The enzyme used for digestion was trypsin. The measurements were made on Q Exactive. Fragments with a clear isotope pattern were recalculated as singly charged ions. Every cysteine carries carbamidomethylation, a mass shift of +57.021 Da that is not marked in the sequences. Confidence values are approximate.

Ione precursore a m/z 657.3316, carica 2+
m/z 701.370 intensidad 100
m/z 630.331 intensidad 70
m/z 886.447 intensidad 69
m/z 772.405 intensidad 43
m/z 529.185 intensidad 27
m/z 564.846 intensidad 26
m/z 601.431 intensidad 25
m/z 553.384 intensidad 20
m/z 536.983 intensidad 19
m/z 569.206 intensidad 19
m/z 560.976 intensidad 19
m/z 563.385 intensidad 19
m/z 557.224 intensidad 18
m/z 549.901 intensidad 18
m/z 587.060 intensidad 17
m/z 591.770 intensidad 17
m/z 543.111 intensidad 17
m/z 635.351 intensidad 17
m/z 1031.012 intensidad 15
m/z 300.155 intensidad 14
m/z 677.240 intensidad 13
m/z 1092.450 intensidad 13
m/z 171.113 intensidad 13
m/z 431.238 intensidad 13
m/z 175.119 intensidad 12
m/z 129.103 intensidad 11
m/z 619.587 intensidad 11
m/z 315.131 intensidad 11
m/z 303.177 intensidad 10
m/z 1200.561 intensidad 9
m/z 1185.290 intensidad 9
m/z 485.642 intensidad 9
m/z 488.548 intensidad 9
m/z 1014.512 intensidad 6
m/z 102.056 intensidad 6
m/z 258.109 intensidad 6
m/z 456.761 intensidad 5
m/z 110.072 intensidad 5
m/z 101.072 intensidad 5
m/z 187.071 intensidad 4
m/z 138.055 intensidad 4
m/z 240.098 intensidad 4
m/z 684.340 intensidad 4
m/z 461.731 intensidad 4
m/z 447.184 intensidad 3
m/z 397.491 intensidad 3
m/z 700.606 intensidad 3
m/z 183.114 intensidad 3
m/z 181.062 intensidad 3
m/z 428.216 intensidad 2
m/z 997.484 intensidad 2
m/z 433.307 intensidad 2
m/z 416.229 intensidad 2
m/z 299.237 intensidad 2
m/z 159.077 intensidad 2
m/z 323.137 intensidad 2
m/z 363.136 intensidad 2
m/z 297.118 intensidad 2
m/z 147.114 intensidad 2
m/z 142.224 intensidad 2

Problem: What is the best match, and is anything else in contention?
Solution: IGEQNAAAQQQR [99%]

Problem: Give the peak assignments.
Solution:
| m/z | ion |
|---|---|
| 101.07 | imm(Q) |
| 102.06 | imm(E) |
| 159.08 | int(GE-CO) |
| 171.11 | b2 |
| 175.12 | y1 |
| 187.07 | int(GE) |
| 240.10 | int(EQ-H2O) |
| 258.11 | int(EQ) |
| 297.12 | int(GEQ-H2O) |
| 300.16 | b3 |
| 303.18 | y2 |
| 315.13 | int(GEQ) |
| 428.22 | b4 |
| 431.24 | y3 |
| 630.33 | y5 |
| 684.34 | b7 |
| 701.37 | y6 |
| 772.41 | y7 |
| 886.45 | y8 |
| 997.48 | y9-NH3 |
| 1014.51 | y9 |
| 1200.56 | y11 |

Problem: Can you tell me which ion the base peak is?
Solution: mz=701.370; ion=y6; description=the last 6 residues (AAQQQR), charge 1+

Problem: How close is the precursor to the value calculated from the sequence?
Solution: Theoretical m/z 657.3315; mass error +0.2 ppm.